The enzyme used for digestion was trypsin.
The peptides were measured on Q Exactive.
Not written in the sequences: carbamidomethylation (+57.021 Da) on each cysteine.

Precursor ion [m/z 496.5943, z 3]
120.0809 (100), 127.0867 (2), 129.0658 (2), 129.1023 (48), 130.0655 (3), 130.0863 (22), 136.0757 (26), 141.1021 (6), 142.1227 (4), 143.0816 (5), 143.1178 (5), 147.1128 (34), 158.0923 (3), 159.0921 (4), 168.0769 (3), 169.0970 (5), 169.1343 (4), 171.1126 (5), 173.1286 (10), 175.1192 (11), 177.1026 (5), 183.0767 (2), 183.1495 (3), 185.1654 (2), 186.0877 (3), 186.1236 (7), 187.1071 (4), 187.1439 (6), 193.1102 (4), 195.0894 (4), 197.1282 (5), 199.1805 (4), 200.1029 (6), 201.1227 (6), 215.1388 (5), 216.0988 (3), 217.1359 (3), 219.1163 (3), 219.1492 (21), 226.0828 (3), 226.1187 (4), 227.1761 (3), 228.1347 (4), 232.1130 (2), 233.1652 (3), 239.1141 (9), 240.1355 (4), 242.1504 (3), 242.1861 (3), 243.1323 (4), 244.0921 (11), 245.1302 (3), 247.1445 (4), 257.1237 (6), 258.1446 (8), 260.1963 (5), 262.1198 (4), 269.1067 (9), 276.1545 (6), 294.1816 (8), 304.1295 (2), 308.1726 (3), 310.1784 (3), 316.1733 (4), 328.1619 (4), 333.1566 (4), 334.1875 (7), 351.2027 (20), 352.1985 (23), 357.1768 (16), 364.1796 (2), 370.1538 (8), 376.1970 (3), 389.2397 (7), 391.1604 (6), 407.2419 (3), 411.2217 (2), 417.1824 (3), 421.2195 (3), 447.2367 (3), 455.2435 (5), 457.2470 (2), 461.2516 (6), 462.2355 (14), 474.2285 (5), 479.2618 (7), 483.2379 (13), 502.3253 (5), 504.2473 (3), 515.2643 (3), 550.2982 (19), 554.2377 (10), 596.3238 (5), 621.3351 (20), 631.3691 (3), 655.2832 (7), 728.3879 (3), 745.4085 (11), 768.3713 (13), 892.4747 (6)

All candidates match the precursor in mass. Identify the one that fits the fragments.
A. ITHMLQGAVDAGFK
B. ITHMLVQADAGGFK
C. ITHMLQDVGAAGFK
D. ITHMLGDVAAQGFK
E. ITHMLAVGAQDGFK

ITHMLGDVAAQGFK, option D.

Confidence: high, 99%
Assigned peaks:
mz,ion
120.0809,immonium F
129.1023,y(1)-H2O
147.1128,y(1)
352.1985,b(3)
130.0863,y(1)-NH3
621.3351,y(6)
351.2027,y(3)
550.2982,y(5)
357.1768,int. DVAA
462.2355,y(4)-NH3
768.3713,b(7)
483.2379,b(4)
239.1141,int. TH
269.1067,int. HM
370.1538,int. THM
294.1816,y(2)
334.1875,b(3)-H2O
479.2618,y(4)
257.1237,int. AQG
187.1439,a(2)
461.2516,y(4)-H2O
200.1029,int. AQ
143.1178,int. LG-CO
215.1388,b(2)
596.3238,b(5)
197.1282,b(2)-H2O
143.0816,int. AA
455.2435,a(4)
171.1126,int. LG
328.1619,int. AAQG
333.1566,int. QGF
240.1355,y(4)²⁺
217.1359,int. ML-CO
186.0877,int. QG
158.0923,int. QG-CO
242.1504,int. VAA
417.1824,int. MLGD
245.1302,int. ML